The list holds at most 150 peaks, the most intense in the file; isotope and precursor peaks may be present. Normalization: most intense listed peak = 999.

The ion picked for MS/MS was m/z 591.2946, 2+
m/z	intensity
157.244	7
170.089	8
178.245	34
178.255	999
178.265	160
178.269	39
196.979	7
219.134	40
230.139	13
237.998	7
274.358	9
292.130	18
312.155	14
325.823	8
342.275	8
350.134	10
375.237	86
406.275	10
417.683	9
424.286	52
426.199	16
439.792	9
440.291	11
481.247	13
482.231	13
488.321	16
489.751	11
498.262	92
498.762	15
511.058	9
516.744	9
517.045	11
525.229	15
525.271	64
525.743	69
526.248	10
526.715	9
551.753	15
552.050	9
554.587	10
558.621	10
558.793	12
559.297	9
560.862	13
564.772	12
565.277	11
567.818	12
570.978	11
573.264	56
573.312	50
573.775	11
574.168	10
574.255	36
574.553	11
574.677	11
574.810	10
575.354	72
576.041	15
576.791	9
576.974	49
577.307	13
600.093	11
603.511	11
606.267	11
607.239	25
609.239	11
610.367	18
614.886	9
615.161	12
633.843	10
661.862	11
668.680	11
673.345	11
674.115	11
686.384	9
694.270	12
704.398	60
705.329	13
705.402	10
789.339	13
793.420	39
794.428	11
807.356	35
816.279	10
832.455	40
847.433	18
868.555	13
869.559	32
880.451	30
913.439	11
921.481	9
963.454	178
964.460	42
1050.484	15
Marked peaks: y2 +SL = 219.134 | y3 +R = 375.237 | y4 +L = 488.321 | y5 +S = 575.354 | y6 +E = 704.398 | y7 +Q = 832.455 | y8++ +Y = 498.262 | b3 +GEY = 350.134 | b5 +QE = 607.239 | b6 +S = 694.270 | b7 +L = 807.356 | b8 +R = 963.454 | b8++ = 482.231 | b9 +S = 1050.484 | b9++ = 525.743 | y6-H2O = 686.384 | y8-NH3++ = 489.751 | b7-H2O = 789.339 | b9-H2O++ = 516.744 | y8++ isotope = 498.762 | b9++ isotope = 526.248 | y6 isotope = 705.402 | b8 isotope = 964.460
Likeliest peptide: GEYQESLRSL
Estimated confidence: near certain, 99%
Alternative assignments: none
Modifications: none
Calculated mass: 1180.5724 Da
Mass error: +1.9 ppm
Share of listed intensity explained: 28%
Backbone bonds with an ion: 8 of 9
From protein: Nestin (NES, P48681)
Residues the ladder does not order: G1-E2

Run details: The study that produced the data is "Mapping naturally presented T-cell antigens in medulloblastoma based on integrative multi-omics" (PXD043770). This sample is of Homo sapiens origin. The sample: material: brain tumor tissue; clinical group: medulloblastoma; extract: HLA class I immunoprecipitation (W6/32). Data were acquired on peptides that had not been treated with a protease. Instrument: Orbitrap Fusion Lumos; fragmentation: CID.